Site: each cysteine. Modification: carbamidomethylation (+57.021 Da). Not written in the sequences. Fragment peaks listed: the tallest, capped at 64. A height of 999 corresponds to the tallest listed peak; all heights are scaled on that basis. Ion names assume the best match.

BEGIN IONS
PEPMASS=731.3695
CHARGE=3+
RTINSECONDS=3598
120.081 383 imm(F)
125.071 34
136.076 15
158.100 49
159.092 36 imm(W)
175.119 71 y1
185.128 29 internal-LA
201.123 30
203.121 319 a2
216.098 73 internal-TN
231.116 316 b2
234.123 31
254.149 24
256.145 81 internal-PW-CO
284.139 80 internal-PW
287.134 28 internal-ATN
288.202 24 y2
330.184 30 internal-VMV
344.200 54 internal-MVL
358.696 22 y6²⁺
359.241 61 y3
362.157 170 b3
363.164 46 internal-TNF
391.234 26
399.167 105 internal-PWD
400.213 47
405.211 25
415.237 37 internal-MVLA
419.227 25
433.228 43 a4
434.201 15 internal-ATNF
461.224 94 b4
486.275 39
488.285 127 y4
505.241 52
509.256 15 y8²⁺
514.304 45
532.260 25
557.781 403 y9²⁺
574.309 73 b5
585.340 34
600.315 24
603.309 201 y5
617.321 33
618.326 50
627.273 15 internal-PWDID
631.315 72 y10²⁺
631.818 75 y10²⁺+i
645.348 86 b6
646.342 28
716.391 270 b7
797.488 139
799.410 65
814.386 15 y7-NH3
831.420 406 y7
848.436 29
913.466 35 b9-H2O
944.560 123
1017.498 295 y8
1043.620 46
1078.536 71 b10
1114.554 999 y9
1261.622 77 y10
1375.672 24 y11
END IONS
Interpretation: MVMVLAATNFPWDIDEALR
Assignment confidence: 0.99
Next best: n/a
Calculated mass: 2191.0806 Da
Precursor error: +2.8 ppm
Cleavages seen: 17 of 18
Neutral mass: 2191.087 Da
Residues the ladder does not order: M1-V2

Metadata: The biological material was derived from Homo sapiens. Proteolytic enzyme: trypsin. Note that fragmentation was by HCD.